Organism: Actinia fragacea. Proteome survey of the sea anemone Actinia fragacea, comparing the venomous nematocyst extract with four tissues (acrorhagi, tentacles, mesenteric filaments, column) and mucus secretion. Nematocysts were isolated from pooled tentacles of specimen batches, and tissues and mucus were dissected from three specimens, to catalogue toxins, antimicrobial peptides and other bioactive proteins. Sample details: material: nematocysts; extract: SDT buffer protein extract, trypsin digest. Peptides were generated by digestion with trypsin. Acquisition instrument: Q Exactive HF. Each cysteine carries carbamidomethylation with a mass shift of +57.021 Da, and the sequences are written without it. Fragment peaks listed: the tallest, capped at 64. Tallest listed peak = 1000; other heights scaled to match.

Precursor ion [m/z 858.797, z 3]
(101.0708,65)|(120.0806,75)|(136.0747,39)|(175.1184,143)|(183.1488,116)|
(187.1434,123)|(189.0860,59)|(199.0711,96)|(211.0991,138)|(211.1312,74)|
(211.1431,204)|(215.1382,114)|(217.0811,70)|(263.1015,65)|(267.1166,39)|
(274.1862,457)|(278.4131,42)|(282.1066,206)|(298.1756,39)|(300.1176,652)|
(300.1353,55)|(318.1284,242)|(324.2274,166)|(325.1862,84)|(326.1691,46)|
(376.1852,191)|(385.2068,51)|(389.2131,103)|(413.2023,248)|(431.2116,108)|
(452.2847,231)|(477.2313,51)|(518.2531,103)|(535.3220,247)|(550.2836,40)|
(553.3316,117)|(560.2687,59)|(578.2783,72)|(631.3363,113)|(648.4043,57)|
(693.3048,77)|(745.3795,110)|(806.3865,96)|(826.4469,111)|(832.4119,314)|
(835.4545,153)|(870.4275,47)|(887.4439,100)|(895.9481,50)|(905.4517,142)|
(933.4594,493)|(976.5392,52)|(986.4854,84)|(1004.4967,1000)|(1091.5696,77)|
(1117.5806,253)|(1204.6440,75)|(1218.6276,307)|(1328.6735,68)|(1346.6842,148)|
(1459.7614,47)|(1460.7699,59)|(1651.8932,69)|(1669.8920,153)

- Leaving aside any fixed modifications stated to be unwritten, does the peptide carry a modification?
  No modifications to list.

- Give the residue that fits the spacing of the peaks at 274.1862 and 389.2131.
  gap=115.0269; residue=aspartate (D); residue mass=115.0269

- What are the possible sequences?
  DTTLFDLVPLLQTIATSNIEDVR
How sure: 99%
Other possibilities: -

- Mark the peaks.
  175.12 y1
274.19 y2
389.21 y3
518.25 y4
631.34 y5
745.38 y6
832.41 y7
933.46 y8
1004.50 y9
1117.58 y10
1218.63 y11
1346.68 y12
1459.76 y13
1669.89 y15
835.45 y15²⁺
217.08 b2
318.13 b3
431.21 b4
578.28 b5
693.30 b6
806.39 b7
905.45 b8
986.49 y9-H2O
550.28 y10-H2O²⁺
1328.67 y12-H2O
1651.89 y15-H2O
826.45 y15-H2O²⁺
199.07 b2-H2O
300.12 b3-H2O
413.20 b4-H2O
560.27 b5-H2O
887.44 b8-H2O
189.09 a2
183.15 internal PL-CO
187.14 internal TL-CO
211.14 internal PL
215.14 internal TL
263.10 internal FD
324.23 internal PLL
376.19 internal LFD
452.28 internal PLLQ
477.23 internal TLFD
553.33 internal PLLQT
101.07 Q immonium
120.08 F immonium
1460.77 y13 M+1

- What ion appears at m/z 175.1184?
  m/z 175.1184 = y1; the last residue (R), charge 1+.

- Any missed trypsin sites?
  No site was missed.

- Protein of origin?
  Mitochondrial import inner membrane translocase subunit TIM50 (LOC116300590, A0A6P8IEK4, Actinia tenebrosa), residues 260 to 282 (not unique: other genes encoding it, 1).

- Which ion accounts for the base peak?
  The m/z 1004.4967 peak is y9, meaning the last 9 residues (ATSNIEDVR), charge 1+.